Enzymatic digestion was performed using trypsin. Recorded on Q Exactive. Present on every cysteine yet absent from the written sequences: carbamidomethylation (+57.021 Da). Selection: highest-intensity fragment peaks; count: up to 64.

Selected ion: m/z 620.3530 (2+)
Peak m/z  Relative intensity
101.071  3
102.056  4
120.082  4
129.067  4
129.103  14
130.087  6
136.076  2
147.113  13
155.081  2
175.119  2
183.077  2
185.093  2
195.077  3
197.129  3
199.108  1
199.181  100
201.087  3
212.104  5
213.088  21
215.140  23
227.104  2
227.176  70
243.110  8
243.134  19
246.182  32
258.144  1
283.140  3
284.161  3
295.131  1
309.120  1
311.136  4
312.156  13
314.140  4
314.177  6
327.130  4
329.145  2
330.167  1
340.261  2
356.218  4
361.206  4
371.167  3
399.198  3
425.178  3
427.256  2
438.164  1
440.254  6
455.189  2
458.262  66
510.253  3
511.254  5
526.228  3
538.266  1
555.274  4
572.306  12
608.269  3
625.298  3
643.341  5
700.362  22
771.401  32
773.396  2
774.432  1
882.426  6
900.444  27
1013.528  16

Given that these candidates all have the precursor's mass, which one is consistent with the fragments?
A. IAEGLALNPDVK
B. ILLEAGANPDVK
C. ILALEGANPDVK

ILLEAGANPDVK, option B. b and y ions matched in the spectrum: 6 for A, 12 for B and 9 for C.

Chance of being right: 0.99
Labelled peaks: 147.113 -> y1 +K; 246.182 -> y2 +V; 361.206 -> y3 +D; 458.262 -> y4 +P; 572.306 -> y5 +N; 643.341 -> y6 +A; 700.362 -> y7 +G; 771.401 -> y8 +A; 900.444 -> y9 +E; 1013.528 -> y10 +L; 227.176 -> b2 +IL; 340.261 -> b3 +L; 129.103 -> y1-H2O; 130.087 -> y1-NH3; 440.254 -> y4-H2O; 555.274 -> y5-NH3; 882.426 -> y9-H2O; 199.181 -> a2; 101.071 -> AG-CO internal; 129.067 -> AG internal; 183.077 -> EA-H2O internal; 185.093 -> PD-CO internal; 201.087 -> EA internal; 212.104 -> NP internal; 213.088 -> PD internal; 215.140 -> LE-CO internal; 243.110 -> GAN internal; 243.134 -> LE internal; 283.140 -> ANP internal; 312.156 -> PDV internal; 327.130 -> NPD internal; 329.145 -> EAGA internal; 356.218 -> LLE internal; 427.256 -> LLEA internal; 102.056 -> imm E